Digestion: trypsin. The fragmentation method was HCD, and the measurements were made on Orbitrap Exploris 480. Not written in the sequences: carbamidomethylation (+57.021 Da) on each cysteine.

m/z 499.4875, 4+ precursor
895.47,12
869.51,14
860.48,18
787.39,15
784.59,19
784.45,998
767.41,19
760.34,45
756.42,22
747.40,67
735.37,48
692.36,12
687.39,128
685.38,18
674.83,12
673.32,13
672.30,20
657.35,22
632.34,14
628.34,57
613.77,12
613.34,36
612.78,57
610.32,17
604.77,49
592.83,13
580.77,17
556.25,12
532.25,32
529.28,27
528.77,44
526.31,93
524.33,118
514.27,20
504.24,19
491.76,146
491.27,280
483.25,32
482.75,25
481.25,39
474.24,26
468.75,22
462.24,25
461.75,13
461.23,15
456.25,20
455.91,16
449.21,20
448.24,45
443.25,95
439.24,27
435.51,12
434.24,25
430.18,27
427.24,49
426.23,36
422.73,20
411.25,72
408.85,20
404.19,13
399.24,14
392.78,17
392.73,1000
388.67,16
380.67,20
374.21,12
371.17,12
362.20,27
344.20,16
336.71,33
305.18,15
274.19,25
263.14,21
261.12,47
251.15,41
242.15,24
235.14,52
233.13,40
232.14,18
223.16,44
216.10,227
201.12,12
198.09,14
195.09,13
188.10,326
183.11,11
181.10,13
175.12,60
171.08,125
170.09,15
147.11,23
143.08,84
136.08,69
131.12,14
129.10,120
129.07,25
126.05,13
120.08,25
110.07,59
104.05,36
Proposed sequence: NRGVVM[+15.9949]NPVDHPMGGGEGR
Reliability: probable, 90%
PTMs: oxidation on M6
Formula: C80H131N29O27S2
Mass error: -0.1 ppm
Explained intensity: 10%
Bond coverage: 10 of 18
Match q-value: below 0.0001
Precursor neutral mass: 1993.921 Da
Stretches of unproven order: N1-V4, M6-N7, V9-D10, P12-M13
Peak labels:
y1: 175.12
y2: 232.14
y3^2: 181.10
y6: 532.25
y8: 760.34
y8^2: 380.67
y9^2: 449.21
y11^2: 556.25
y11^3: 371.17
y12^2: 604.77
b4: 427.24
b5: 526.31
b7: 787.39
b9-H2O^2: 483.25
a4: 399.24
imm. M: 104.05
imm. H: 110.07
Probable second peptide in the scan: NTPYLHVR, charge 2, m/z 500.27; its peaks: b2 216.10, y2 274.19, y3 411.25, y4 524.33, y5 687.39, y6 784.45